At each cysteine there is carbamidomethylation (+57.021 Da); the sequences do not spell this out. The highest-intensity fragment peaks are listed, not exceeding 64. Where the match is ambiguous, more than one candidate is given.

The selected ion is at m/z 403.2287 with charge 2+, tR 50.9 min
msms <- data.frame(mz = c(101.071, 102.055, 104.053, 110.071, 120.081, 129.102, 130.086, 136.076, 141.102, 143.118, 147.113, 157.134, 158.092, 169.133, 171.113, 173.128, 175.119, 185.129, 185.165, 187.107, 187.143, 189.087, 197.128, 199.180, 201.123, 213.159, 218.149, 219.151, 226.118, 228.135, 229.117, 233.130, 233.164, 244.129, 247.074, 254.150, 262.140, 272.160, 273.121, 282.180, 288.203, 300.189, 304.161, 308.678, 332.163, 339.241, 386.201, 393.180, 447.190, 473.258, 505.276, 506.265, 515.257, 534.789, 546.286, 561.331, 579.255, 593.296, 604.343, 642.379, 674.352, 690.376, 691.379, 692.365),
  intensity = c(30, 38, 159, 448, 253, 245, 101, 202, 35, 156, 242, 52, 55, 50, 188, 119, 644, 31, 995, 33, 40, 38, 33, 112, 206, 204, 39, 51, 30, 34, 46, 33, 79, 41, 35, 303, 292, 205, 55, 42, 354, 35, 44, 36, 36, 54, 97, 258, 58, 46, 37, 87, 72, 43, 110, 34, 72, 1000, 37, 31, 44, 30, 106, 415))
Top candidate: IVSLMDK
Confidence: firm
Modifications: none
Precursor error: +1.6 ppm
Bond coverage: 6 of 6
Stretches of unproven order: none
Explained peaks: imm. M 104.053, y1-H2O 129.102, y1-NH3 130.086, y1 147.113, SL-CO internal 173.128, a2 185.165, VS internal 187.107, SL internal 201.123, b2 213.159, y2-H2O 244.129, MD internal 247.074, y2 262.140, b3-H2O 282.180, b3 300.189, SLM internal 332.163, y3 393.180, SLMD internal 447.190, y4 506.265, y5 593.296, y6-H2O 674.352, y6 692.365

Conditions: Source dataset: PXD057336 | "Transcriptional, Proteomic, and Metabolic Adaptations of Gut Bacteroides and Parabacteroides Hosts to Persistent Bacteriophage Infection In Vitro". Enzymatic digestion was performed using trypsin. Instrument used: Orbitrap Exploris 480. Fragmentation used: HCD.